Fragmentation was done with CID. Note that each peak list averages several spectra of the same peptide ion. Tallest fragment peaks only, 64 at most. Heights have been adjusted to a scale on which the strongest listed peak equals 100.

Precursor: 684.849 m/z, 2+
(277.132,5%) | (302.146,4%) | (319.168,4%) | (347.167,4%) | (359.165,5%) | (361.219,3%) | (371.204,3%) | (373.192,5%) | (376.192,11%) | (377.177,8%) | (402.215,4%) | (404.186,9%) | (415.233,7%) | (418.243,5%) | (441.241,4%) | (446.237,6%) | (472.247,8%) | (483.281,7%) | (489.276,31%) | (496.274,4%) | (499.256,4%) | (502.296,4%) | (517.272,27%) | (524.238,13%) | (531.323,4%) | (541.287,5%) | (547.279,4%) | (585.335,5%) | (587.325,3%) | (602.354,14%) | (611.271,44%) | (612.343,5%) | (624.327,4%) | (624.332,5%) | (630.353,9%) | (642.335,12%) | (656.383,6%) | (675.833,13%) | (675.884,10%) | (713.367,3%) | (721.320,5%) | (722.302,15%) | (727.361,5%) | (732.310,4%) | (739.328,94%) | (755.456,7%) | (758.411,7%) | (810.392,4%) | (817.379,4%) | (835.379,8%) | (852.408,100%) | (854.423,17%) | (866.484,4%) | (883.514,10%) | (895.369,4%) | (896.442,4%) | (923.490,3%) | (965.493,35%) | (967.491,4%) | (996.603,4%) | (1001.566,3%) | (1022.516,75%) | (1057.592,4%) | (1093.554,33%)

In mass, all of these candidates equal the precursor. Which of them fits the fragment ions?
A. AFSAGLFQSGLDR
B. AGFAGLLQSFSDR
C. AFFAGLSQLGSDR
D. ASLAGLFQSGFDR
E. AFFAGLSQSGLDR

Selected: B, AGFAGLLQSFSDR.

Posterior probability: 0.99
Fragment assignments: {"a4": 319.168, "b4": 347.167, "y3-H2O": 359.165, "a5": 376.192, "y3": 377.177, "b5": 404.186, "a6": 489.276, "b6-H2O": 499.256, "b6": 517.272, "y4": 524.238, "y10^2+": 547.279, "a7": 602.354, "y5": 611.271, "b7-H2O": 612.343, "b7": 630.353, "precursor-H2O^2+": 675.833, "y6-H2O": 721.320, "y6-NH3": 722.302, "y6": 739.328, "b8": 758.411, "y7-NH3": 835.379, "y7": 852.408, "y8": 965.493, "y9": 1022.516, "y10": 1093.554}